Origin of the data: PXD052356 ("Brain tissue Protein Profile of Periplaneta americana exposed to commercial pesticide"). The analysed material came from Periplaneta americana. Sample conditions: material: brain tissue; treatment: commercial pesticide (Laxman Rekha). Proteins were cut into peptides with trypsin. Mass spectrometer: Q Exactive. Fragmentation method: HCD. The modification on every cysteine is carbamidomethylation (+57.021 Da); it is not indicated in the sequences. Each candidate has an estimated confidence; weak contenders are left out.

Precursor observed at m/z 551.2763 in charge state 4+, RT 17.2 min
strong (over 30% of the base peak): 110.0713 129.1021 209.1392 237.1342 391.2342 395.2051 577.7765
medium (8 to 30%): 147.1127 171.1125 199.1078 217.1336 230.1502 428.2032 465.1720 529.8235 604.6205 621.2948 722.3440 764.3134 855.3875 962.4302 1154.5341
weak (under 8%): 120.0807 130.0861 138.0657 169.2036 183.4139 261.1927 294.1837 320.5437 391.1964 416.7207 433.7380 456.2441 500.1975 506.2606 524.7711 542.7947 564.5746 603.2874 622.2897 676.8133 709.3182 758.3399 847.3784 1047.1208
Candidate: HVSAPETKPTPTTPHDDPFK
Est. probability: 0.99
Monoisotopic mass: 2201.0753 Da
Mass error: +0.4 ppm
Share of listed intensity explained: 82%
Cleavages seen: 11 of 19
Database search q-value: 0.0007
Neutral mass: 2201.076 Da
Order not fixed by the main ion series: H1-V2, S3-A4, P5-E6, K8-T10, P11-T13, H15-D16
Assignments: immonium H = 110.0713 | immonium F = 120.0807 | y1-H2O = 129.1021 | y1-NH3 = 130.0861 | y1 = 147.1127 | int. PT-CO = 171.1125 | int. PT = 199.1078 | a2 = 209.1392 | int. TK = 230.1502 | b2 = 237.1342 | y2 = 294.1837 | y3 = 391.2342 | b4 = 395.2051 | b8-H2O²⁺ = 416.7207 | y7²⁺ = 428.2032 | int. PETK = 456.2441 | int. PHDD = 465.1720 | y4 = 506.2606 | b10²⁺ = 524.7711 | y10²⁺ = 577.7765 | b6-H2O = 603.2874 | b17³⁺ = 604.6205 | b6 = 621.2948 | b7 = 722.3440 | y6 = 758.3399 | y7 = 855.3875 | y10 = 1154.5341